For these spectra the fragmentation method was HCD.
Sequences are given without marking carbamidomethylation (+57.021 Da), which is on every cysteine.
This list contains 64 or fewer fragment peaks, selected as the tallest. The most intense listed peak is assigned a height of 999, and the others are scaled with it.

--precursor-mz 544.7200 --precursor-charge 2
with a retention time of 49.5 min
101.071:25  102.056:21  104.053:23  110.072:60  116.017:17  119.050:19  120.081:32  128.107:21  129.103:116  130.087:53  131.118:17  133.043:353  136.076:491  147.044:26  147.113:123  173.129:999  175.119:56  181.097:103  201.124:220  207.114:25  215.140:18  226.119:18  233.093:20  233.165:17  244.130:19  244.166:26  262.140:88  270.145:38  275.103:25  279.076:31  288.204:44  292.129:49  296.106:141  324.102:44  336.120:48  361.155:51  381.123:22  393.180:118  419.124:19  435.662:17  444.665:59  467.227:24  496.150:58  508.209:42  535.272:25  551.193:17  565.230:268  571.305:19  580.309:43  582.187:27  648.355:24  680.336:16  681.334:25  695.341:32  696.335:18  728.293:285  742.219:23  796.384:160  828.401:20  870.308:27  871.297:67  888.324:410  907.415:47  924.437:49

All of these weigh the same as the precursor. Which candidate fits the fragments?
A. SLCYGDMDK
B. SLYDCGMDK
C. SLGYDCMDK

A (SLCYGDMDK).

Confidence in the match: 90%
What each peak is: 147.113 y1+ | 262.140 y2+ | 393.180 y3+ | 508.209 y4+ | 565.230 y5+ | 728.293 y6+ | 888.324 y7+ | 444.665 y7++ | 201.124 b2+ | 361.155 b3+ | 129.103 y1-H2O+ | 130.087 y1-NH3+ | 244.130 y2-H2O+ | 870.308 y7-H2O+ | 871.297 y7-NH3+ | 435.662 y7-H2O++ | 173.129 a2+ | 296.106 int(CY-CO) | 324.102 int(CY) | 336.120 int(YGD) | 381.123 int(CYG) | 419.124 int(GDMD) | 496.150 int(CYGD) | 104.053 imm(M) | 133.043 imm(C(cam)) | 136.076 imm(Y)